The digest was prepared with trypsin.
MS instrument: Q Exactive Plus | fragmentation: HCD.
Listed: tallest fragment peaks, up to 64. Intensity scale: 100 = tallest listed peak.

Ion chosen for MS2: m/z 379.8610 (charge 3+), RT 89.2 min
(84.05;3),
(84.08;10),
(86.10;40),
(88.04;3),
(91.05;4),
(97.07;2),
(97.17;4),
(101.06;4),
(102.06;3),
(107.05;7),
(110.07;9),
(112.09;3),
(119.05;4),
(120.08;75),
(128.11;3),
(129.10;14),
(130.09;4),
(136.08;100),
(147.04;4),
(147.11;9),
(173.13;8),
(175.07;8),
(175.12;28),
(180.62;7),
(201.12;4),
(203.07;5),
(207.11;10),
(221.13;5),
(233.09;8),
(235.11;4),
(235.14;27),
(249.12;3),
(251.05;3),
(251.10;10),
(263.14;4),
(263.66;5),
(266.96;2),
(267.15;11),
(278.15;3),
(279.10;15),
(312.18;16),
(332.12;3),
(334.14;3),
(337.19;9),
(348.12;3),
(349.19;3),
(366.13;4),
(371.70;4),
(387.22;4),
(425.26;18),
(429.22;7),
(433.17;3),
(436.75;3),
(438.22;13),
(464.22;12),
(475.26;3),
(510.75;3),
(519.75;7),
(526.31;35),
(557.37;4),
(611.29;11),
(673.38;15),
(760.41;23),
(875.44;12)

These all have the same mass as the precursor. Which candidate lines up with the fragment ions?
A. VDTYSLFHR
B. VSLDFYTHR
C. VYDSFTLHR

VYDSFTLHR, choice C. Matched b and y ions per candidate: 3 for A, 4 for B and 12 for C.

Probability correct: 99%
What each peak is:
- 136.08: imm(Y)
- 120.08: imm(F)
- 86.10: imm(L/I)
- 526.31: y4
- 175.12: y1
- 235.14: a2
- 760.41: y6
- 425.26: y3
- 312.18: y2
- 279.10: YD internal
- 673.38: y5
- 438.22: y7++
- 875.44: y7
- 251.10: YD-CO internal
- 207.11: SF-CO internal
- 337.19: y5++
- 110.07: imm(H)
- 175.07: DS-CO internal
- 519.75: y8++
- 429.22: y7-H2O++
- 203.07: DS internal
- 263.66: y4++
- 221.13: FT-CO internal
- 366.13: YDS internal
- 371.70: y6-H2O++
- 263.14: b2
- 235.11: SF internal
- 88.04: imm(D)
- 348.12: YDS-H2O internal
- 249.12: FT internal
- 510.75: y8-H2O++
- 112.09: imm(R-NH3)